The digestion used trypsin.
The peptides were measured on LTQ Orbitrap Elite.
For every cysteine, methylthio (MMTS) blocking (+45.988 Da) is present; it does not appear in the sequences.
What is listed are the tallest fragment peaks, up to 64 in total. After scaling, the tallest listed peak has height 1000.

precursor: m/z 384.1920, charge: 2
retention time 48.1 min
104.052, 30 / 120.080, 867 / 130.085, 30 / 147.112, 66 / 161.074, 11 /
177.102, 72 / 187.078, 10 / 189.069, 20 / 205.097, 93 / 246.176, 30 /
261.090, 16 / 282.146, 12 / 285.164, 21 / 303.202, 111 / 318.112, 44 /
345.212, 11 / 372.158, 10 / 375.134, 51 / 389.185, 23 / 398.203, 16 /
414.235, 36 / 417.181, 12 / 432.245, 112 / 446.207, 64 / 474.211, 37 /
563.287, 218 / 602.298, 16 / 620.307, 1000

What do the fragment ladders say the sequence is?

Precursor: m/z 384.1920; charge: 2+; neutral mass: 766.369 Da.

Reading from the C-terminal end, the y series starts at water plus a proton (19.018):
y1 147.112: +128.094 = K
y? 303.202: +156.090 = a gap, perhaps R, or G + V
y? 432.245: +129.043 = E
y? 563.287: +131.042 = M
y? 620.307: +57.020 = G
Final y -> MH+: 147.07 = F

Sequence with mass gaps: FGME<gap 156.090>K.

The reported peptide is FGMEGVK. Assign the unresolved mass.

The gap of 156.090 is GV, calculated 156.090.
Peptide mass: 766.368 Da (calculated).

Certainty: very high
What each peak is: 104.052: imm(M), 120.080: imm(F), 130.085: y1-NH3, 147.112: y1, 161.074: GM-CO internal, 177.102: a2, 189.069: GM internal, 205.097: b2, 261.090: ME internal, 282.146: y5^2, 303.202: y3, 318.112: GME internal, 375.134: GMEG internal, 414.235: y4-H2O, 417.181: MEGV internal, 432.245: y4, 563.287: y5, 602.298: y6-H2O, 620.307: y6